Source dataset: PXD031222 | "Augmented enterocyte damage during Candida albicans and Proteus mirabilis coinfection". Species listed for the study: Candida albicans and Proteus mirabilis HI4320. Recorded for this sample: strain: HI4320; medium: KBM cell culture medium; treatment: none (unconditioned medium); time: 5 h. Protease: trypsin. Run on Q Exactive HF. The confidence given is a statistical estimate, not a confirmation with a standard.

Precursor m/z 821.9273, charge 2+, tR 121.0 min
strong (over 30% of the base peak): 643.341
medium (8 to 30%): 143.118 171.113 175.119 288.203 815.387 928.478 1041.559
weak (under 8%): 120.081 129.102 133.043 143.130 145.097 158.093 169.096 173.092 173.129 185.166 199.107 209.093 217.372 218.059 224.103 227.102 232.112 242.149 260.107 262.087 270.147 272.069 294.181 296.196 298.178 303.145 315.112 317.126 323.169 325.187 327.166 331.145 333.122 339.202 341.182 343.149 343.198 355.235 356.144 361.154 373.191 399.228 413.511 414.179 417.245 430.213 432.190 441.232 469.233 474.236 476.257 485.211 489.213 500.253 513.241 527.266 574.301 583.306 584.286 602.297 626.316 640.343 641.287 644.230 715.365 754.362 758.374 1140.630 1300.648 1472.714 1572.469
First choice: GIATC[+57.0215]VLLGDPEEIR
Estimated confidence: 99%
Calculated mass: 1641.8396 Da | Error: +0.3 ppm | Intensity explained: 81% | Bond coverage: 12 of 14 | Taxon: Proteus mirabilis | Precursor neutral mass: 1641.840 Da | Residues whose order the peaks leave open: G1-I2, P11-E12
Interpreted peaks: C(cam) immonium 133.04 | a2 143.12 | AT-28 internal 145.10 | y1-17 158.09 | b2 171.11 | AT internal 173.09 | y1 175.12 | PE-28 internal 199.11 | PE-18 internal 209.09 | PE internal 227.10 | C[+57.0215]V-28 internal 232.11 | b3 242.15 | C[+57.0215]V internal 260.11 | TC[+57.0215] internal 262.09 | y2 288.20 | ATC[+57.0215]-18 internal 315.11 | b4-18 325.19 | ATC[+57.0215] internal 333.12 | b4 343.20 | PEE internal 356.14 | TC[+57.0215]V internal 361.15 | C[+57.0215]VL internal 373.19 | y3 417.25 | ATC[+57.0215]V internal 432.19 | PEEI internal 469.23 | TC[+57.0215]VL internal 474.24 | a6 574.30 | b6-18 584.29 | b6 602.30 | y5-17 626.32 | y5 643.34 | y6 758.37 | y7 815.39 | y8 928.48 | y9 1041.56 | y10 1140.63 | y11 1300.65